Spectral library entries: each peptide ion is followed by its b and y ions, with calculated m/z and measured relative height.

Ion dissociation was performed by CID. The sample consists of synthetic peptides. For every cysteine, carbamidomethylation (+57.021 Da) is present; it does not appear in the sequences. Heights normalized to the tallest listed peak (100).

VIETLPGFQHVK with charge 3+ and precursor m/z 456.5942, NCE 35
[147.113,1] [y1]
[213.160,16] [b2]
[246.181,1] [y2]
[256.153,1] [y4(2+)]
[329.687,1] [y5(2+)]
[342.202,2] [b3]
[358.198,1] [y6(2+)]
[383.240,1] [y3]
[406.724,10] [y7(2+)]
[443.250,1] [b4]
[463.266,2] [y8(2+)]
[511.299,1] [y4]
[513.790,7] [y9(2+)]
[556.334,1] [b5]
[561.801,1] [b10(2+)]
[578.311,100] [y10(2+)]
[611.335,1] [b11(2+)]
[634.854,16] [y11(2+)]
[653.387,1] [b6]
[658.367,1] [y5]
[710.408,1] [b7]
[715.389,1] [y6]
[812.441,9] [y7]
[925.525,1] [y8]
[985.535,1] [b9]
[1026.573,1] [y9]

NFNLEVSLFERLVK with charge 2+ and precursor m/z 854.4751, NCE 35
[246.181,4] [y2]
[262.119,16] [b2]
[359.265,23] [y3]
[376.162,24] [b3]
[489.246,33] [b4]
[496.300,5] [y8(2+)]
[515.366,34] [y4]
[610.356,11] [y10(2+)]
[618.288,27] [b5]
[644.409,29] [y5]
[666.898,45] [y11(2+)]
[675.346,77] [b11(2+)]
[717.357,34] [b6]
[723.919,57] [y12(2+)]
[731.888,35] [b12(2+)]
[781.422,43] [b13(2+)]
[791.477,79] [y6]
[797.454,43] [y13(2+)]
[804.389,22] [b7]
[904.561,34] [y7]
[917.473,12] [b8]
[991.594,100] [y8]
[1064.541,16] [b9]
[1090.662,91] [y9]
[1193.584,12] [b10]
[1219.704,72] [y10]
[1332.789,28] [y11]
[1349.685,13] [b11]
[1446.832,16] [y12]
[1462.769,26] [b12]
[1561.837,45] [b13]
[1593.900,1] [y13]

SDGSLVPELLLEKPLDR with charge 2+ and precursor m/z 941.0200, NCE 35
[290.146,1] [y2]
[347.120,1] [b4]
[403.230,1] [y3]
[460.204,3] [b5]
[492.298,1] [y8(2+)]
[500.283,13] [y4]
[559.272,6] [b6]
[613.361,2] [y10(2+)]
[628.378,14] [y5]
[656.325,1] [b7]
[661.888,28] [y11(2+)]
[711.422,8] [y12(2+)]
[757.420,8] [y6]
[767.964,3] [y13(2+)]
[785.368,1] [b8]
[796.451,1] [b15(2+)]
[811.480,1] [y14(2+)]
[839.991,31] [y15(2+)]
[870.504,11] [y7]
[897.504,1] [y16(2+)]
[898.452,3] [b9]
[983.588,8] [y8]
[1011.536,2] [b10]
[1096.672,6] [y9]
[1124.620,2] [b11]
[1225.715,2] [y10]
[1253.662,5] [b12]
[1322.768,100] [y11]
[1381.757,2] [b13]
[1421.836,5] [y12]
[1478.810,1] [b14]
[1534.920,1] [y13]
[1591.894,1] [b15]
[1621.952,1] [y14]
[1706.921,5] [b16]

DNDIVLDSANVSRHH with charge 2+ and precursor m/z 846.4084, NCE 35
[293.136,3] [y2]
[345.104,25] [b3]
[449.237,6] [y3]
[454.228,4] [y8(2+)]
[458.188,18] [b4]
[536.269,27] [y4]
[557.257,15] [b5]
[568.284,9] [y10(2+)]
[617.818,12] [y11(2+)]
[635.337,14] [y5]
[670.341,8] [b6]
[674.360,58] [y12(2+)]
[700.344,1] [b13(2+)]
[731.873,9] [y13(2+)]
[749.380,20] [y6]
[768.874,45] [b14(2+)]
[785.368,10] [b7]
[788.895,100] [y14(2+)]
[820.417,14] [y7]
[872.400,2] [b8]
[907.449,93] [y8]
[943.437,3] [b9]
[1022.476,45] [y9]
[1057.480,2] [b10]
[1135.560,55] [y10]
[1156.548,11] [b11]
[1234.629,29] [y11]
[1243.580,2] [b12]
[1347.713,1] [y12]
[1399.681,28] [b13]
[1462.740,1] [y13]
[1536.740,53] [b14]

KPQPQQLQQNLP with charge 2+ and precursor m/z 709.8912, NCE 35
[226.155,1] [b2]
[229.155,1] [y2]
[343.198,1] [y3]
[354.195,3] [b6(2+)]
[354.214,3] [b3]
[410.737,1] [b7(2+)]
[451.266,1] [b4]
[471.256,1] [y4]
[474.767,1] [b8(2+)]
[538.796,1] [b9(2+)]
[579.325,4] [b5]
[595.817,6] [b10(2+)]
[599.315,1] [y5]
[652.359,100] [b11(2+)]
[707.383,1] [b6]
[712.399,1] [y6]
[820.468,5] [b7]
[840.457,1] [y7]
[948.526,4] [b8]
[968.516,1] [y8]
[1065.569,1] [y9]
[1076.585,1] [b9]
[1190.628,2] [b10]
[1193.627,1] [y10]
[1290.680,1] [y11]
[1303.712,1] [b11]

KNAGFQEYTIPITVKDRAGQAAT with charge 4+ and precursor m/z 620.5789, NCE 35
[186.106,1] [b4(2+)]
[191.103,1] [y2]
[243.145,1] [b2]
[262.140,1] [y3]
[314.182,1] [b3]
[323.669,6] [b6(2+)]
[337.683,1] [y7(2+)]
[339.521,1] [y10(3+)]
[371.204,2] [b4]
[373.204,1] [y11(3+)]
[388.190,9] [b7(2+)]
[390.198,1] [y4]
[395.196,1] [y8(2+)]
[443.249,7] [y13(3+)]
[447.220,4] [y5]
[469.722,9] [b8(2+)]
[480.944,2] [y14(3+)]
[508.778,2] [y10(2+)]
[514.626,1] [y15(3+)]
[518.257,9] [y6]
[518.272,9] [b5]
[520.246,9] [b9(2+)]
[559.302,5] [y11(2+)]
[564.310,1] [b15(3+)]
[568.981,22] [y16(3+)]
[576.788,21] [b10(2+)]
[602.653,2] [b16(3+)]
[611.995,48] [y17(3+)]
[625.314,1] [b11(2+)]
[646.331,5] [b6]
[664.370,100] [y13(2+)]
[674.358,1] [y7]
[681.856,1] [b12(2+)]
[697.372,1] [b19(3+)]
[703.704,1] [y19(3+)]
[720.912,16] [y14(2+)]
[732.380,2] [b13(2+)]
[746.390,1] [y21(3+)]
[763.738,5] [b21(3+)]
[771.436,61] [y15(2+)]
[775.373,11] [b7]
[781.914,8] [b14(2+)]
[784.405,2] [y22(3+)]
[789.385,1] [y8]
[852.968,30] [y16(2+)]
[903.475,1] [b16(2+)]
[917.480,16] [y9]
[917.489,16] [y17(2+)]
[938.437,2] [b8]
[981.518,1] [y18(2+)]
[981.526,1] [b17(2+)]
[1016.548,1] [y10]
[1039.484,2] [b9]
[1045.555,1] [b19(2+)]
[1109.584,1] [b20(2+)]
[1117.596,1] [y11]
[1119.082,1] [y21(2+)]
[1152.568,2] [b10]
[1327.733,1] [y13]
[1362.705,1] [b12]
[1562.821,1] [b14]

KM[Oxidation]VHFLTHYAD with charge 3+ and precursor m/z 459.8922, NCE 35
[134.045,7] [y1]
[205.082,22] [y2]
[253.106,1] [y4(2+)]
[256.636,11] [b4(2+)]
[276.138,1] [b2]
[303.630,1] [y5(2+)]
[330.170,19] [b5(2+)]
[360.172,3] [y6(2+)]
[368.145,15] [y3]
[375.206,8] [b3]
[386.712,53] [b6(2+)]
[433.706,41] [y7(2+)]
[437.236,9] [b7(2+)]
[502.235,6] [y8(2+)]
[505.766,100] [b8(2+)]
[512.265,40] [b4]
[551.769,6] [y9(2+)]
[587.297,86] [b9(2+)]
[606.252,28] [y5]
[622.816,34] [b10(2+)]
[625.287,35] [y10(2+)]
[659.333,4] [b5]
[719.336,23] [y6]
[772.417,2] [b6]
[866.404,7] [y7]
[873.465,2] [b7]
[1003.463,1] [y8]
[1010.524,1] [b8]

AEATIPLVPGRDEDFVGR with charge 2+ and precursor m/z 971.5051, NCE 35
[272.124,1] [b3]
[331.209,3] [y3]
[373.172,3] [b4]
[478.277,66] [y4]
[486.256,4] [b5]
[553.322,5] [b11(2+)]
[574.278,6] [y10(2+)]
[583.309,9] [b6]
[593.304,21] [y5]
[623.812,6] [y11(2+)]
[675.357,4] [b13(2+)]
[680.354,19] [y12(2+)]
[696.393,8] [b7]
[722.347,35] [y6]
[728.881,18] [y13(2+)]
[785.423,8] [y14(2+)]
[795.461,4] [b8]
[806.404,14] [b15(2+)]
[835.947,10] [y15(2+)]
[837.374,13] [y7]
[871.465,100] [y16(2+)]
[884.449,9] [b17(2+)]
[892.514,3] [b9]
[935.987,16] [y17(2+)]
[949.535,36] [b10]
[993.475,5] [y8]
[1050.496,4] [y9]
[1105.636,6] [b11]
[1147.549,11] [y10]
[1220.663,40] [b12]
[1246.617,29] [y11]
[1349.706,9] [b13]
[1359.702,23] [y12]
[1456.754,12] [y13]
[1464.733,67] [b14]
[1569.838,2] [y14]
[1611.801,2] [b15]
[1710.870,4] [b16]
[1741.923,1] [y16]
[1767.891,25] [b17]